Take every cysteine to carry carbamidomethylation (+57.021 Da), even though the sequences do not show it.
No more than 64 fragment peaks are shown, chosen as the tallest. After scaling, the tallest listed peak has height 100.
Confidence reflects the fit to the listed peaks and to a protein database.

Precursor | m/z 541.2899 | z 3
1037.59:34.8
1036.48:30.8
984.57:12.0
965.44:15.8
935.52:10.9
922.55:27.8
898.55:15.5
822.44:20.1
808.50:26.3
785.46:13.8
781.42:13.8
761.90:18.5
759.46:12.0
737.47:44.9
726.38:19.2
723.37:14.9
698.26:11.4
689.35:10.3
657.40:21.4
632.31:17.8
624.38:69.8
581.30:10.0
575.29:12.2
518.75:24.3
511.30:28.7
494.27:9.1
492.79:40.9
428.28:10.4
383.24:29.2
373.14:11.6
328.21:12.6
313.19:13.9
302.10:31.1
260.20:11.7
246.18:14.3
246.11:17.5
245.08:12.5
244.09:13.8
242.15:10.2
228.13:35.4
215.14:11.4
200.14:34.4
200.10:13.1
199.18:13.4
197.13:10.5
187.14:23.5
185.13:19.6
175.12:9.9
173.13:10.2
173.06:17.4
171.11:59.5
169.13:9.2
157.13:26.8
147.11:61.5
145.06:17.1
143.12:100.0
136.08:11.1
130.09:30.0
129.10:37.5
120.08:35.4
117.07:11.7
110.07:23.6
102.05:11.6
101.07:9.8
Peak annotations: 147.11 = y1 +K; 246.18 = y2 +V; 383.24 = y3 +H; 511.30 = y4 +Q; 624.38 = y5 +I; 737.47 = y6 +I; 808.50 = y7 +A; 922.55 = y8 +N; 726.38 = y13^2+; 761.90 = y14^2+ +A; 171.11 = b2 +VA; 228.13 = b3 +G; 129.10 = y1-18; 130.09 = y1-17; 494.27 = y4-17; 689.35 = y12-17^2+; 143.12 = a2; 200.14 = a3; 145.06 = internal-GD-28; 157.13 = internal-AI-28; 173.06 = internal-GD; 185.13 = internal-AI; 242.15 = internal-IQ; 244.09 = internal-AGD; 245.08 = internal-DE; 302.10 = internal-GDE; 373.14 = internal-AGDE; 101.07 = immonium Q; 102.05 = immonium E; 110.07 = immonium H
Putative peptide: VAGDELDNAIIQHVK
Confidence in the match: 0.99
Modifications: none
Monoisotopic mass: 1620.8471 Da
Precursor mass error: +0.5 ppm
Matched intensity: 61%
Cleavages seen: 11 of 14
Protein: Cell shape-determining protein MreB (mreB, A0A2A2ULJ3)
Location: 179-193
Taxon: Streptomyces albidoflavus
Measured neutral mass: 1620.848 Da

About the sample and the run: Proteins were subjected to digestion with trypsin. Measured on Orbitrap Exploris 480 (HCD).